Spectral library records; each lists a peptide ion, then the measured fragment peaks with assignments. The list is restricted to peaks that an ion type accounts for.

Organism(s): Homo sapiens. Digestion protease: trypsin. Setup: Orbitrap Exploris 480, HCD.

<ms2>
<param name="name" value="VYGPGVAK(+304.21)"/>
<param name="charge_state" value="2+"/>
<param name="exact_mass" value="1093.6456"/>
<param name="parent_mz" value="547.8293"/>
<mass_to_charge>136.075 155.081 212.102 221.092 235.144 254.149 263.138 305.214 311.171 320.160 325.186 375.165 388.253 416.763 446.239 451.319 456.223 474.234 522.356 621.424 678.445 775.498 832.519</mass_to_charge>
<rel_int>32 30 19 1 16 10 5 5 8 3 3 2 16 1 6 37 2 3 100 15 31 8 11</rel_int>
<ion>"imm Y" "int. GP" "int. GPG" "int. YG" "a2" "int. PGV" "b2" "intact tag" "int. GPGV" "b3" "int. PGVA" "int. YGPG" "y5²⁺" "y6²⁺" "a5" "y1" "b5-H2O" "b5" "y2" "y3" "y4" "y5" "y6"</ion>
</ms2>
Probability correct: 99%